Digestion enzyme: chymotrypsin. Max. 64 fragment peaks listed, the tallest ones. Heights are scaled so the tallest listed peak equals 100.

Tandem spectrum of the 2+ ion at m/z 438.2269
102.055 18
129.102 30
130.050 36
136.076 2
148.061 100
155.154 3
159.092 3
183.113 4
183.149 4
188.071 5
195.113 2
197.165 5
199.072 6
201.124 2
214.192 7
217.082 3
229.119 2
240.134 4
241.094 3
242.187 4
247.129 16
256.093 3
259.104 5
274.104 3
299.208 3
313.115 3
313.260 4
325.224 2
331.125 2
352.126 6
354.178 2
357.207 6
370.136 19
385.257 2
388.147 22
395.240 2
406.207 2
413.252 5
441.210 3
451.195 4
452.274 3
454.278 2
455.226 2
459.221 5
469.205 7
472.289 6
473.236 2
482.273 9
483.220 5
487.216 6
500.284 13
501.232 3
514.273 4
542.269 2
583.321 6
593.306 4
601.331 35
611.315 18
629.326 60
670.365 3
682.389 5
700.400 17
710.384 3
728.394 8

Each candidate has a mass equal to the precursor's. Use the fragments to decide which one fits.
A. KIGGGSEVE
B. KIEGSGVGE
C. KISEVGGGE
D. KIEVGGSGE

A, i.e. KIGGGSEVE. Matched b and y ions by option: 8 for A, 3 for B, 3 for C and 3 for D.

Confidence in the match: 0.99
Peaks accounted for: 148.061 is y1, 247.129 is y2, 242.187 is b2, 299.208 is b3, 413.252 is b5, 500.284 is b6, 629.326 is b7, 728.394 is b8, 130.050 is y1-18, 229.119 is y2-18, 395.240 is b5-18, 482.273 is b6-18, 611.315 is b7-18, 710.384 is b8-18, 214.192 is a2, 385.257 is a5, 472.289 is a6, 601.331 is a7, 700.400 is a8, 199.072 is int(SE-18), 217.082 is int(SE), 256.093 is int(GSE-18), 259.104 is int(GGGS), 274.104 is int(GSE), 331.125 is int(GGSE), 102.055 is imm E